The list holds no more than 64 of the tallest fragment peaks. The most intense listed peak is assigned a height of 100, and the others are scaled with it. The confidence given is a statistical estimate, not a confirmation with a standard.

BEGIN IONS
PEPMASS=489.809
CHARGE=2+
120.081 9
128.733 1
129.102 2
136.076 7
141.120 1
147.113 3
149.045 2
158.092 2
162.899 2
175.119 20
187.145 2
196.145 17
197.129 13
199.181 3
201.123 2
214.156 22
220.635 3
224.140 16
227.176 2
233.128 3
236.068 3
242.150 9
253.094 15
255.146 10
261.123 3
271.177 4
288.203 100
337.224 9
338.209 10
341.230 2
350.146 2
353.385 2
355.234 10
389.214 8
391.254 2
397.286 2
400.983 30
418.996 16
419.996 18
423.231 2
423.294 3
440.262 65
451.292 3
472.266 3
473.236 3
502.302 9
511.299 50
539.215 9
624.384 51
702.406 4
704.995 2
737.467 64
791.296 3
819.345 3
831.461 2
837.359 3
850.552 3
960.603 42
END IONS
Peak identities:
175.119 → y1
440.262 → y4
220.635 → y4++
511.299 → y5
624.384 → y6
737.467 → y7
850.552 → y8
242.150 → b2
355.234 → b3
158.092 → y1-NH3
255.146 → y2-NH3
423.231 → y4-NH3
224.140 → b2-H2O
337.224 → b3-H2O
338.209 → b3-NH3
451.292 → b4-NH3
214.156 → a2
199.181 → internal LL-CO
227.176 → internal LL
Peptide call: QLLLAPAPR
Estimated confidence: confident
Alternatives: none
Chemical formula: C45H79N13O11
Cleavages seen: 6 of 8
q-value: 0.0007
Neutral mass: 977.603 Da

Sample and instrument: The study's record names Spodoptera frugiperda and Trichoplusia ni. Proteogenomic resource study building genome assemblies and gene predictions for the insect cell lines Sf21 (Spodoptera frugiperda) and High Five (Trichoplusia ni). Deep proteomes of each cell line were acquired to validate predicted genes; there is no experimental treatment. Experimental condition: strain: High Five; material: cells; extract: tryptic peptides, high pH reversed-phase prefractionated; method: MaxQuant Andromeda peak list, HCD FTMS. Protein cleavage by trypsin. The software merged each recognised isotope cluster into one peak at charge 1.